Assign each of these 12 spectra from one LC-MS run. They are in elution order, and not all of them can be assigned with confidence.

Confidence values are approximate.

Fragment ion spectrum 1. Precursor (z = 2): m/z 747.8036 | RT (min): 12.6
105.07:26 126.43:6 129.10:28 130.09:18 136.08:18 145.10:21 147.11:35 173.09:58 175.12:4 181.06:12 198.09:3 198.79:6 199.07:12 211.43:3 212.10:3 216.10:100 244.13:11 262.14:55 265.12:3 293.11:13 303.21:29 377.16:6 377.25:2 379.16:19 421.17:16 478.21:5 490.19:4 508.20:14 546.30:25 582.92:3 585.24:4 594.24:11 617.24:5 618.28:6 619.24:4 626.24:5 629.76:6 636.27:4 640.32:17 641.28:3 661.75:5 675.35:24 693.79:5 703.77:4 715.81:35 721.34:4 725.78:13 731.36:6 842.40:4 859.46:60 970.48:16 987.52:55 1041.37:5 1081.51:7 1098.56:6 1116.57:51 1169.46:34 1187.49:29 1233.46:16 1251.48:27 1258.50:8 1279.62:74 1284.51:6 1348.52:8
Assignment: TAAPNEM(ox)TYTDDK with a sodium ion in place of a proton (+21.982 Da) (unlocalised) (90%)
Annotation: 129.10 y1-H2O+; 130.09 y1-NH3+; 136.08 imm(Y); 145.10 a2+; 147.11 y1+; 173.09 b2+; 244.13 b3+; 262.14 y2+; 377.16 y3+; 478.21 y4+; 617.24 y10-H2O++; 626.24 y10++; 641.28 y5+; 715.81 precursor-CH4SO++; 1233.46 b11+; 1251.48 y10+; 1348.52 b12+

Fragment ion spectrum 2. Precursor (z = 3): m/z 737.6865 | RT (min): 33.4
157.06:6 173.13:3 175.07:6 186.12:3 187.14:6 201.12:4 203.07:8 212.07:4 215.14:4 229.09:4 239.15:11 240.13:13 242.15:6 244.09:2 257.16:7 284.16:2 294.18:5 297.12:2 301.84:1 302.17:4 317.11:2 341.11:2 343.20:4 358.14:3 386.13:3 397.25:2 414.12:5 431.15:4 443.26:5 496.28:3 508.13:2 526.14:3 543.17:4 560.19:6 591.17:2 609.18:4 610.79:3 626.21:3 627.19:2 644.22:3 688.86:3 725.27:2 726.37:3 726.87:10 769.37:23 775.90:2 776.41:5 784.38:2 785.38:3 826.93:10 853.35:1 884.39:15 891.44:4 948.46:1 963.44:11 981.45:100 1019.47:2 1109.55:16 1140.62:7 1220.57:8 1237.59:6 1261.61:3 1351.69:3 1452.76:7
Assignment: SDNNETVTIQKPN(deam)GSETTFK (99%)
Annotation: 173.13 TV-CO internal; 175.07 a2+; 187.14 TI-CO internal; 201.12 TV internal; 203.07 b2+; 215.14 TI internal; 229.09 NN internal; 240.13 y4-NH3++; 242.15 IQ internal; 244.09 NE internal; 257.16 QK internal; 284.16 TVT-H2O internal; 294.18 y2+; 302.17 TVT internal; 317.11 b3+; 343.20 TIQ internal; 358.14 NNE internal; 414.12 b4-NH3+; 431.15 b4+; 496.28 y4+; 543.17 b5-NH3+; 560.19 b5+; 610.79 y11-NH3++; 644.22 b6-NH3+; 726.37 y13++; 769.37 y7+; 775.90 y14++; 884.39 y8+; 963.44 y9-H2O+; 981.45 y9+; 1109.55 y10+; 1220.57 y11-NH3+; 1237.59 y11+

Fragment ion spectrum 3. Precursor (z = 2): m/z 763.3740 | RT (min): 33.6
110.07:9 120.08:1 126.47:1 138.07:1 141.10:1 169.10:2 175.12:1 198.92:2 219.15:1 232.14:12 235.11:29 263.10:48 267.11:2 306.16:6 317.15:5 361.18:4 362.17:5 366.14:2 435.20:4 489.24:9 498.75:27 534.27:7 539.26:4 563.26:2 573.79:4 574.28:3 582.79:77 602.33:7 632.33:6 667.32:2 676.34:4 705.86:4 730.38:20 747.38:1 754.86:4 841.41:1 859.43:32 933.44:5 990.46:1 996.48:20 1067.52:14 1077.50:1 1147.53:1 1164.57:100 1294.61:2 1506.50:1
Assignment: N(deam)FVPAHEQIQEGR (99%)
Annotation: 110.07 imm(H); 120.08 imm(F); 141.10 PA-CO internal; 169.10 PA internal; 175.12 y1+; 232.14 y2+; 235.11 a2+; 263.10 b2+; 267.11 HE internal; 306.16 PAH internal; 361.18 y3+; 362.17 b3+; 435.20 PAHE internal; 489.24 y4+; 498.75 y8++; 534.27 y9++; 563.26 PAHEQ internal; 573.79 y10-H2O++; 574.28 b10-H2O++; 582.79 y10++; 602.33 y5+; 632.33 y11++; 667.32 b6+; 676.34 PAHEQI internal; 705.86 y12++; 730.38 y6+; 754.86 precursor-NH3++; 859.43 y7+; 996.48 y8+; 1067.52 y9+; 1164.57 y10+; 1294.61 b11+

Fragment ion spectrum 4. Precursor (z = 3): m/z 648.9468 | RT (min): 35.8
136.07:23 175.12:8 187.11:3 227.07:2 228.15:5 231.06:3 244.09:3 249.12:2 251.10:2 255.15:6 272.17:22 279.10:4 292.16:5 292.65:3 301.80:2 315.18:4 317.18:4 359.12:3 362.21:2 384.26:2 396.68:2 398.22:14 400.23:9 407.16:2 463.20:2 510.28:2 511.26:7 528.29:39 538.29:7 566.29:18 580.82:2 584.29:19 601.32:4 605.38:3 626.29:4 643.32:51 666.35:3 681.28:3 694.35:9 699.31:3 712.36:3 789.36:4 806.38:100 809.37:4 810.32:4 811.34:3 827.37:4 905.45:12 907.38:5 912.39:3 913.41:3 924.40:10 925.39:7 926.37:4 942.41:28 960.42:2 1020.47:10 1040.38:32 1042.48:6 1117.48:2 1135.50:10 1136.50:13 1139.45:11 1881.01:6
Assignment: RAST(ph)WQDDVYDQQPR (90%); RAS(ph)TWQDDVYDQQPR (10%)
The doubt is over which residue is modified.
Annotation (first sequence): 175.12 y1+; 228.15 b2+; 231.06 DD internal; 244.09 QD internal; 251.10 YD-CO internal; 255.15 y2-NH3+; 272.17 y2+; 279.10 YD internal; 292.65 b5-H3PO4++; 315.18 b3+; 359.12 QDD internal; 398.22 b4-H3PO4+; 400.23 y3+; 407.16 YDQ internal; 510.28 y4-H2O+; 511.26 y4-NH3+; 528.29 y4+; 584.29 b5-H3PO4+; 626.29 y5-NH3+; 643.32 y5+; 789.36 y6-NH3+; 806.38 y6+; 810.32 b6+; 827.37 b7-H3PO4+; 905.45 y7+; 942.41 b8-H3PO4+; 1020.47 y8+; 1040.38 b8+; 1117.48 y9-H2O+; 1135.50 y9+; 1139.45 b9+

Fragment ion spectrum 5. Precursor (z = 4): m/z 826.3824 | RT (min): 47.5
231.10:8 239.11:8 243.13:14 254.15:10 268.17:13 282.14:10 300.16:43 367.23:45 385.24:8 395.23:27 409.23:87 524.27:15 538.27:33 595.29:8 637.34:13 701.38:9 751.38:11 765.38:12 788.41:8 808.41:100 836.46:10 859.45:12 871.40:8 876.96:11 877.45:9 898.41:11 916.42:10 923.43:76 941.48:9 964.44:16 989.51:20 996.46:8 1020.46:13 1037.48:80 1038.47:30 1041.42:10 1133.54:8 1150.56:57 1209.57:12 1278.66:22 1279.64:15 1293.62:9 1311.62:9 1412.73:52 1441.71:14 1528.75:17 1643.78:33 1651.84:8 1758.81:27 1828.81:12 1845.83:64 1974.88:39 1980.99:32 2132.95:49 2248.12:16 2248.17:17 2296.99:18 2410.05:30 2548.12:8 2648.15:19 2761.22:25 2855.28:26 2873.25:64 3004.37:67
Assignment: EGLIELTHNYGTESDDSYKINN(deam)GNVEPHR (95%)
Annotation: 231.10 TE internal; 239.11 TH internal; 243.13 IE internal; 282.14 b3-H2O+; 300.16 b3+; 395.23 b4-H2O+; 409.23 y3+; 524.27 b5-H2O+; 538.27 y4+; 637.34 y5+; 751.38 y6+; 808.41 y7+; 923.43 y8+; 989.51 b9-H2O+; 1020.46 y9-NH3+; 1037.48 y9+; 1038.47 y18++; 1133.54 b20++; 1150.56 y10+; 1278.66 y11+; 1311.62 b12-NH3+; 1441.71 y12+; 1528.75 y13+; 1643.78 y14+; 1758.81 y15+; 1828.81 y16-NH3+; 1845.83 y16+; 1974.88 y17+; 2132.95 y19+; 2410.05 y21+; 2648.15 y23+; 2761.22 y24+; 2873.25 y25-NH3+

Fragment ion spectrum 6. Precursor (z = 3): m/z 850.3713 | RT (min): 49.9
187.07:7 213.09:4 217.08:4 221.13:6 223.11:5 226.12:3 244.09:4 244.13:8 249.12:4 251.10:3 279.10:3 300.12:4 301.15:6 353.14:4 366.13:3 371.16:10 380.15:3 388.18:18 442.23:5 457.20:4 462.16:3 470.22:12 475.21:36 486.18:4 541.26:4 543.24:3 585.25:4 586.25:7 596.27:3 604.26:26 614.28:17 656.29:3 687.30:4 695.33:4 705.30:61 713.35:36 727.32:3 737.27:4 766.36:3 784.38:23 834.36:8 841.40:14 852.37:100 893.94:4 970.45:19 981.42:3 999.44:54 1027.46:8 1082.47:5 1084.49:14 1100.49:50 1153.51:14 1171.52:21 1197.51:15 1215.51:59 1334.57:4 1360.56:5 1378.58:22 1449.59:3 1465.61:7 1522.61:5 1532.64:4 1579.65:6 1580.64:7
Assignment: KDPDSAVAGEGGSYDTFFTESSN(-nh3)GK (70%)
Annotation: 187.07 GE internal; 213.09 DP internal; 217.08 DT internal; 221.13 TF-CO internal; 223.11 SY-CO internal; 226.12 b2-H2O+; 244.09 GEG internal; 244.13 b2+; 249.12 TF internal; 251.10 SY internal; 279.10 YD internal; 300.12 PDS internal; 301.15 y3+; 366.13 SYD internal; 371.16 y4-NH3+; 380.15 YDT internal; 388.18 y4+; 457.20 y5-H2O+; 470.22 PDSAV internal; 475.21 y5+; 541.26 PDSAVA internal; 543.24 b5+; 586.25 y6-H2O+; 596.27 b6-H2O+; 604.26 y6+; 614.28 b6+; 687.30 y7-H2O+; 695.33 b7-H2O+; 705.30 y7+; 713.35 b7+; 784.38 b8+; 834.36 y8-H2O+; 841.40 b9+; 852.37 y8+; 970.45 b10+; 981.42 y9-H2O+; 999.44 y9+; 1027.46 b11+; 1082.47 y10-H2O+; 1084.49 b12+; 1100.49 y10+; 1171.52 b13+; 1197.51 y11-H2O+; 1215.51 y11+; 1360.56 y12-H2O+; 1378.58 y12+; 1465.61 y13+; 1532.64 b16-H2O+; 1579.65 y15+; 1580.64 y15+ isotope

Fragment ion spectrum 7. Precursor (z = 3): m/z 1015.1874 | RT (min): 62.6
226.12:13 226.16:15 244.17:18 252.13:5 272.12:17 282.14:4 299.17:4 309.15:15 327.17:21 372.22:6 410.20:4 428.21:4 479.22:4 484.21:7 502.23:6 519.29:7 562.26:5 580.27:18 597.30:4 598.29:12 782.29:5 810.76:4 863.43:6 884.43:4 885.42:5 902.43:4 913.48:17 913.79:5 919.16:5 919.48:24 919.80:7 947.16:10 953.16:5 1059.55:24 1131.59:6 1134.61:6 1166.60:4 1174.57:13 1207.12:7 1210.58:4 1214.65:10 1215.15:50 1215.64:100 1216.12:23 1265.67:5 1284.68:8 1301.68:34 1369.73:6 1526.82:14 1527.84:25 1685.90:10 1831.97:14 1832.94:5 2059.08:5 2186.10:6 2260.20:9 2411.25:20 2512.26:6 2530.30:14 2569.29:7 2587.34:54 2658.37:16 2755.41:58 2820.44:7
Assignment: STTPAGTPASNNIFGTPKPAGSGLSNVFGAPK (90%)
Annotation: 226.12 PAG internal; 226.16 y2-H2O+; 244.17 y2+; 272.12 b3-H2O+; 327.17 TPAG internal; 372.22 y4+; 484.21 PASNN internal; 519.29 y5+; 598.29 b7-H2O+; 863.43 b18-NH3++; 1059.55 y11-NH3+; 1214.65 y25++; 1284.68 y14-NH3+; 1301.68 y14+; 1526.82 y16+; 1527.84 y16+ isotope; 1831.97 y19+; 2059.08 y21+; 2260.20 y23+; 2411.25 y25-NH3+; 2512.26 y26-NH3+; 2569.29 y27-NH3+

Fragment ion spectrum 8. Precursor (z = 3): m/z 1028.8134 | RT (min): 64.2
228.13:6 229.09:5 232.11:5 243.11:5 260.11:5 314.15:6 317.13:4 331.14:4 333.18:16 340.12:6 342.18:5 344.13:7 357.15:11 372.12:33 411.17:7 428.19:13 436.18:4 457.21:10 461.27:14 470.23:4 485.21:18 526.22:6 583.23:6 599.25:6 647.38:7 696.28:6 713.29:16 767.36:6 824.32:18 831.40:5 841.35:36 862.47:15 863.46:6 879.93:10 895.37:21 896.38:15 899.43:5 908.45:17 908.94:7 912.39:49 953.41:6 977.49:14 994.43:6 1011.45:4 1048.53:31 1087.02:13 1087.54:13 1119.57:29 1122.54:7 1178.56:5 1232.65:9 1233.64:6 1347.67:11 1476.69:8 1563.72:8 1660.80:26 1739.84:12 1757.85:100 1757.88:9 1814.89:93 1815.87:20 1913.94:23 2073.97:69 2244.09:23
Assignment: C(pyrocam)EVINNQAVC(cam)VGPPSEDLAADNTSVKGEK (70%)
Annotation: 228.13 IN internal; 229.09 NN internal; 232.11 VC(cam)-CO internal; 243.11 NQ internal; 260.11 VC(cam) internal; 314.15 NQA internal; 317.13 C(cam)VG internal; 331.14 AVC(cam) internal; 333.18 y3+; 342.18 INN internal; 344.13 a3+; 357.15 NNQ internal; 372.12 b3+; 428.19 NNQA internal; 457.21 a4+; 461.27 y4+; 470.23 INNQ internal; 485.21 b4+; 526.22 PPSED internal; 599.25 b5+; 647.38 y6+; 696.28 b6-NH3+; 713.29 b6+; 824.32 b7-NH3+; 841.35 b7+; 862.47 y8+; 895.37 b8-NH3+; 899.43 y18-NH3++; 912.39 b8+; 977.49 y9+; 994.43 b9-NH3+; 1011.45 b9+; 1048.53 y10+; 1087.02 y21++; 1119.57 y11+; 1122.54 y22++; 1232.65 y12+; 1347.67 y13+; 1563.72 y15+; 1660.80 y16+; 1739.84 y17-H2O+; 1757.85 y17+; 1814.89 y18+; 1913.94 y19+; 2073.97 y20+; 2244.09 y22+

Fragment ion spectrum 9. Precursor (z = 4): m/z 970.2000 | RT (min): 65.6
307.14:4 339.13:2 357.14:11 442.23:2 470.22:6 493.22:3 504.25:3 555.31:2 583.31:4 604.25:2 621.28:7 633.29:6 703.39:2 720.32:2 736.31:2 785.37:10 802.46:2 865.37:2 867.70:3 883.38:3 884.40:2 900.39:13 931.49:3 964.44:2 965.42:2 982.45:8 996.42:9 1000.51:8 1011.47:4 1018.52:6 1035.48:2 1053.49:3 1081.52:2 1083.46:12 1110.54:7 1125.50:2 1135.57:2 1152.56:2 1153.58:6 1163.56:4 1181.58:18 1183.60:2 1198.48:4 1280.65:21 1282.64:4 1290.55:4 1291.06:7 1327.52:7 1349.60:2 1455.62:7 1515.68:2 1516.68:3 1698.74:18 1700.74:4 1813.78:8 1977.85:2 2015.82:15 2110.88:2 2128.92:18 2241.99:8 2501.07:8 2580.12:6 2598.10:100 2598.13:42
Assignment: VAKPGSYVESYVPGSDILSDN(deam)GSVKEDSPYDQWC(cam)K (98%)
Annotation: 307.14 y2+; 357.14 PGSD internal; 470.22 PGSDI internal; 493.22 y3+; 504.25 PGSYV internal; 583.31 PGSDIL internal; 621.28 y4+; 633.29 PGSYVE internal; 736.31 y5+; 931.49 b9+; 996.42 y7+; 1000.51 b10-H2O+; 1018.52 b10+; 1081.52 b21-H2O++; 1083.46 y8+; 1163.56 b11-H2O+; 1181.58 b11+; 1198.48 y9+; 1280.65 b12+; 1290.55 y23-H2O++; 1291.06 y23-NH3++; 1327.52 y10+; 1455.62 y11+; 1698.74 y14+; 1813.78 y15+; 2015.82 y17+; 2110.88 y18-H2O+; 2128.92 y18+; 2241.99 y19+; 2501.07 y22+; 2580.12 y23-H2O+; 2598.13 y23+

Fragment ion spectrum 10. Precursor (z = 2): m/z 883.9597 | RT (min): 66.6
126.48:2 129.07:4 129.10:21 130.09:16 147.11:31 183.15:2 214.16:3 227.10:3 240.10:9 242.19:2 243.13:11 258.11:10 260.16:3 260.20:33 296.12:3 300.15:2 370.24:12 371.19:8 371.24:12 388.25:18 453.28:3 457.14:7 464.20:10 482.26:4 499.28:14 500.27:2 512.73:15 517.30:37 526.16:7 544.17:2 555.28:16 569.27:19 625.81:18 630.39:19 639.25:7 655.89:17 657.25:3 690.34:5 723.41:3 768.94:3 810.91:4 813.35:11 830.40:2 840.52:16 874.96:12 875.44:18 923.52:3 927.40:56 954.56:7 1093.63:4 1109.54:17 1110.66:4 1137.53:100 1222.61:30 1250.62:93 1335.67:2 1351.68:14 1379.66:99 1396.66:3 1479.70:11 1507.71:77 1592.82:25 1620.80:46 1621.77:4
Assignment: C(pyrocam)SPESIRNPIIEQLK (75%)
Annotation: 129.10 y1-H2O+; 130.09 y1-NH3+; 147.11 y1+; 227.10 PE internal; 240.10 EQ-H2O internal; 242.19 y2-H2O+; 243.13 IE internal; 258.11 EQ internal; 260.20 y2+; 370.24 y3-H2O+; 371.19 IEQ internal; 388.25 y3+; 457.14 b4+; 464.20 b8++; 499.28 y4-H2O+; 500.27 y4-NH3+; 512.73 b9++; 517.30 y4+; 526.16 b5-H2O+; 544.17 b5+; 569.27 b10++; 625.81 b11++; 630.39 y5+; 639.25 b6-H2O+; 655.89 y11++; 657.25 b6+; 690.34 b12++; 768.94 y13++; 810.91 b14++; 813.35 b7+; 840.52 y7+; 874.96 precursor-H2O++; 875.44 precursor-NH3++; 927.40 b8+; 954.56 y8+; 1093.63 y9-NH3+; 1109.54 a10+; 1110.66 y9+; 1137.53 b10+; 1250.62 b11+; 1379.66 b12+; 1507.71 b13+; 1592.82 a14+; 1620.80 b14+

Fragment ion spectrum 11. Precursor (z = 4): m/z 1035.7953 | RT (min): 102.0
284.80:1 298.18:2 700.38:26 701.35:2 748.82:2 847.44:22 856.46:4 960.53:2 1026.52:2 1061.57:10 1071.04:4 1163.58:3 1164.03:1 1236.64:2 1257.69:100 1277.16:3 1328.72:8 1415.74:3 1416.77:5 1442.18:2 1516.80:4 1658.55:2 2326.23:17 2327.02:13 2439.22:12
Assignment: DWTVAHGLTVRPPPAIAGN(deam)DAEGILATSAPVTLFPSPFPR (75%)
Annotation: 298.18 PVT internal; 700.38 y6+; 847.44 y7+; 856.46 b16++; 960.53 y8+; 1026.52 b20-H2O++; 1061.57 y9+; 1071.04 b21++; 1236.64 b11+; 1257.69 y11+; 1277.16 b25++; 1328.72 y12+; 1415.74 y13+; 1516.80 y14+

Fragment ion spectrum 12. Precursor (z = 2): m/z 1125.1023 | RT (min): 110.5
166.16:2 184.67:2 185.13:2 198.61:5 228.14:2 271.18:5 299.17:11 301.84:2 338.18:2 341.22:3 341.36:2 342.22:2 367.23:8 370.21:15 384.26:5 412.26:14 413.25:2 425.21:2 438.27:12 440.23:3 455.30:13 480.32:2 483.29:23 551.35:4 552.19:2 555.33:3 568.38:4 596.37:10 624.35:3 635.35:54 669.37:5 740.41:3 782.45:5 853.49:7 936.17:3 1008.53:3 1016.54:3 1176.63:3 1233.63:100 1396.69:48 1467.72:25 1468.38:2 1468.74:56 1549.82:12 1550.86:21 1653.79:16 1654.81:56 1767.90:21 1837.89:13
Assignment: AGGLLALWAYPEC(cam)LVPLSYR (90%)
Annotation: 185.13 LA internal; 228.14 GGL internal; 271.18 a4+; 299.17 b4+; 338.18 y2+; 341.22 GGLL internal; 384.26 a5+; 412.26 b5+; 425.21 y3+; 455.30 a6+; 483.29 b6+; 568.38 a7+; 596.37 b7+; 635.35 y5+; 782.45 b8+; 853.49 b9+; 1016.54 b10+; 1233.63 y10+; 1396.69 y11+; 1467.72 y12+; 1653.79 y13+

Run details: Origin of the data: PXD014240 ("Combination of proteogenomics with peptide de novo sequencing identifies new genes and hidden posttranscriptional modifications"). Sample species: Sordaria macrospora. Sample conditions: strain: R19027 (wild type); genotype: wild type; genome: PRJNA391581; material: mycelium; time: 7 days; medium: BMM liquid medium; method: trypsin digestion, pH 8. Cleaved with trypsin.